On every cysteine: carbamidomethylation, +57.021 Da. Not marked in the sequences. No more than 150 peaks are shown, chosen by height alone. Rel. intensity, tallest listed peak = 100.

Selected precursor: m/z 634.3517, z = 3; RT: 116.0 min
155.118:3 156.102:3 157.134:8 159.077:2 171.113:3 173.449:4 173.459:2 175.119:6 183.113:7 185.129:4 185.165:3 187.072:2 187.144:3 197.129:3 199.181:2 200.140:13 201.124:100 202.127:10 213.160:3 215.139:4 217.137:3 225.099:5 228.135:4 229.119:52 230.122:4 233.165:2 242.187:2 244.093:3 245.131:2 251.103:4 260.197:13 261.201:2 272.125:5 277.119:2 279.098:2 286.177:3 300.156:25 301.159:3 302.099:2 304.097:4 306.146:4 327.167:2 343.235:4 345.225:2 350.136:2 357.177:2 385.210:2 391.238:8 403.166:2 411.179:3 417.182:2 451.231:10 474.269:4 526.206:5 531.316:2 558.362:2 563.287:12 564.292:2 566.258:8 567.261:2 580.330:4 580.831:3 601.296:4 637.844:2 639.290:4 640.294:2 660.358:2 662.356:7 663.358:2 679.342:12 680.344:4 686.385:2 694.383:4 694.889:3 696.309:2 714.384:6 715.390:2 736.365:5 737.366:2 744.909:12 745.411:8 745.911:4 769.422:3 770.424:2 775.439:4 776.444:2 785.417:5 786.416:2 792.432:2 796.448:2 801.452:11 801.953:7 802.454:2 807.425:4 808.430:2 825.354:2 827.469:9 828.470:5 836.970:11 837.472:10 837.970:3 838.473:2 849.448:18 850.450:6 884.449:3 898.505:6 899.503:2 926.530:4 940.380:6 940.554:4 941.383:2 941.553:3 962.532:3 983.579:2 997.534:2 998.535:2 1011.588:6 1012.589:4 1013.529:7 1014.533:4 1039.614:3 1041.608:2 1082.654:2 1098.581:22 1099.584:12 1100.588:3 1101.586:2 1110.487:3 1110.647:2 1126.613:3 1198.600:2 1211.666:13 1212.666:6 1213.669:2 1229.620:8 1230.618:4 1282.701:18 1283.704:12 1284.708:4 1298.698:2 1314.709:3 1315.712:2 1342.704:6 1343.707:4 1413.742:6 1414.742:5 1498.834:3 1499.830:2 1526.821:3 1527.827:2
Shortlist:
1. DLAITLDRDILVGDMIK (0.99)
Chemical formula: C83H145N21O27S
Calculated mass: 1900.0339 Da
Error: -0.4 ppm
Intensity explained: 49%
Backbone bonds with an ion: 13 of 16
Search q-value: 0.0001
From protein: Phenylalanine--tRNA ligase beta subunit (pheT, Q8RHB5)
Order not shown by the fragments: D1-L2, G13-D14, I16-K17
Fragment assignments: a2 (201.124); b2 (229.119); b3 (300.156); y2 (260.197); y13++ (744.909); y5 (563.287); y14++ (801.452); y15++ (836.970); y15++ isotope (837.472); a2 isotope (202.127); y13++ isotope (745.411); internal-LA-CO (157.134); y3 (391.238); y14++ isotope (801.953); b9 (1013.529); y6 (662.356); b8 (898.505); internal-VGD (272.125); b9 isotope (1014.533); b2 isotope (230.122); y7 (775.439); internal-IT (215.139); y13++ 2nd isotope (745.911); y12++ (694.383); y10++ (580.330); internal-GDM (304.097); internal-LA (185.129); internal-MI-CO (217.137); b3 isotope (301.159); b10 (1126.613); internal-IT-CO (187.144); internal-IT-H2O (197.129); y12++ isotope (694.889); y10++ isotope (580.831); internal-LV (213.160); internal-LV-CO (185.165); y15++ 2nd isotope (837.970); internal-AIT (286.177); y6 isotope (663.358); y5 isotope (564.292); y15++ 3rd isotope (838.473); internal-GDMI (417.182); y7 isotope (776.444); b8 isotope (899.503); internal-VGDM (403.166); y2 isotope (261.201); y14++ 2nd isotope (802.454); y11++ (637.844); internal-LVGD (385.210); internal-MI (245.131); y2-H2O (242.187)

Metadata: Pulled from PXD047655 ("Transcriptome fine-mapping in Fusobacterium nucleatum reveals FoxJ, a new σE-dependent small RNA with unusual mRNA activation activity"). The specimen is from Fusobacterium nucleatum subsp. nucleatum ATCC 23726. The study maps transcript 5' and 3' ends in Fusobacterium nucleatum and characterises FoxJ, a sigma E-dependent small RNA. Proteomics compared cells overexpressing FoxJ from a plasmid with empty-plasmid controls, by analysis of an excised SDS gel band and by label-free total proteome analysis. Sample details: strain: ATCC 23726; material: cells; genome: NZ_CP028109.1. Cleaved with trypsin. Setup: Orbitrap Fusion, HCD.